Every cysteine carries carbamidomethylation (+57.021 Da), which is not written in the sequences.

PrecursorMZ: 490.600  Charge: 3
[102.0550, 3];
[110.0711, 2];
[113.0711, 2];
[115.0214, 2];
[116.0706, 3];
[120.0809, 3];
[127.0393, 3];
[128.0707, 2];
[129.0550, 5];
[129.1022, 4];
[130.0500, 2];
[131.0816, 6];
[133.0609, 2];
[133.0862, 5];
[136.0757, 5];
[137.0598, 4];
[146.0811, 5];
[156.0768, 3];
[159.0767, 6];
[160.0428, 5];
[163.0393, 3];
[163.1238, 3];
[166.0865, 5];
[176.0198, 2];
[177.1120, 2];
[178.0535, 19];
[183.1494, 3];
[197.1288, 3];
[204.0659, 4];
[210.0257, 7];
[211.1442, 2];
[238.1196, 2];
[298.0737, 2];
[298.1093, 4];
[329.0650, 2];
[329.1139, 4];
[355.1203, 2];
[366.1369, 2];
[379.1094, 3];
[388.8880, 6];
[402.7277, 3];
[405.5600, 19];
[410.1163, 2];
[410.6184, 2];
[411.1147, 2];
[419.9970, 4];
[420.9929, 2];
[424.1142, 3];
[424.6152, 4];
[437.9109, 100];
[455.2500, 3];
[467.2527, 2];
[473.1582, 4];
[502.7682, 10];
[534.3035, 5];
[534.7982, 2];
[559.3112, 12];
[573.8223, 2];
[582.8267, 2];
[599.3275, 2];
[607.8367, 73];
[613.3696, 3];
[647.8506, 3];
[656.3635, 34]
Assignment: ASPPLAETGAPRRF 99%
Modifications: none
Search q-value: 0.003
Species: Homo sapiens
Observed mass: 1468.778 Da
Labelled peaks: y12+++ at 437.91, y11++ at 607.84, y12++ at 656.36, y11+++ at 405.56, y10++ at 559.31, y9++ at 502.77, a2 at 131.08, b2 at 159.08, y1 at 166.09, Imm-F at 120.08, y7++ at 402.73, Imm-E at 102.06, y12-NH3++ at 647.85, y11-NH3++ at 599.33, b3-H2O at 238.12, y8++ at 467.25

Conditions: Sample species: Homo sapiens. Sample details: genotype: CPE knockout. Prep note: protease digestion skipped. Analysis was carried out on Orbitrap Exploris 480.